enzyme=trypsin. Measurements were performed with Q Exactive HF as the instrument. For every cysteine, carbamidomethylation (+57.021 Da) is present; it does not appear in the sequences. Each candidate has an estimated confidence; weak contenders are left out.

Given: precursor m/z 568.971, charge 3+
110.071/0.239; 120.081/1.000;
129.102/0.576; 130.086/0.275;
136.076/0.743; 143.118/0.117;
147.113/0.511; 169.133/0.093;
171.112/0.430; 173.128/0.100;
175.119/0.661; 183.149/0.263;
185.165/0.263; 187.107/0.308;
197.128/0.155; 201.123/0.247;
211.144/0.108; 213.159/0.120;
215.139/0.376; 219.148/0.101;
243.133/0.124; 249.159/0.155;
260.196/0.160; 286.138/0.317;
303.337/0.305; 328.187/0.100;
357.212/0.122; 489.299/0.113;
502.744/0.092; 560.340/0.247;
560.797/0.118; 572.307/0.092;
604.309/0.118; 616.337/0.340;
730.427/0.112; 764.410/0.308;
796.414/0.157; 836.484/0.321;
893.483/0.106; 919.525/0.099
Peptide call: LGDVLSHM[Oxidation]YLASAALK [99%]
Modifications: oxidation on M8; Theoretical neutral mass: 1703.8916 Da; Backbone bonds with an ion: 10 of 15; Residues whose order the peaks leave open: V4-L5, H7-M8, Y9-L10, S12-A14
Ion assignments:
110.071/0.239 <imm H>; 120.081/1.000 <?>;
129.102/0.576 <y1-H2O+>; 130.086/0.275 <y1-NH3+>;
136.076/0.743 <imm Y>; 143.118/0.117 <a2+>;
147.113/0.511 <y1+>; 169.133/0.093 <?>;
171.112/0.430 <b2+>; 173.128/0.100 <?>;
175.119/0.661 <?>; 183.149/0.263 <?>;
185.165/0.263 <?>; 187.107/0.308 <?>;
197.128/0.155 <?>; 201.123/0.247 <?>;
211.144/0.108 <?>; 213.159/0.120 <?>;
215.139/0.376 <?>; 219.148/0.101 <?>;
243.133/0.124 <?>; 249.159/0.155 <?>;
260.196/0.160 <y2+>; 286.138/0.317 <b3+>;
303.337/0.305 <?>; 328.187/0.100 <int DVL>;
357.212/0.122 <?>; 489.299/0.113 <y5+>;
502.744/0.092 <?>; 560.340/0.247 <y6+>;
560.797/0.118 <y10++>; 572.307/0.092 <y11-CH4SO++>;
604.309/0.118 <y11++>; 616.337/0.340 <?>;
730.427/0.112 <?>; 764.410/0.308 <y15-CH4SO++>;
796.414/0.157 <y15++>; 836.484/0.321 <y8+>;
893.483/0.106 <?>; 919.525/0.099 <y9-CH4SO+>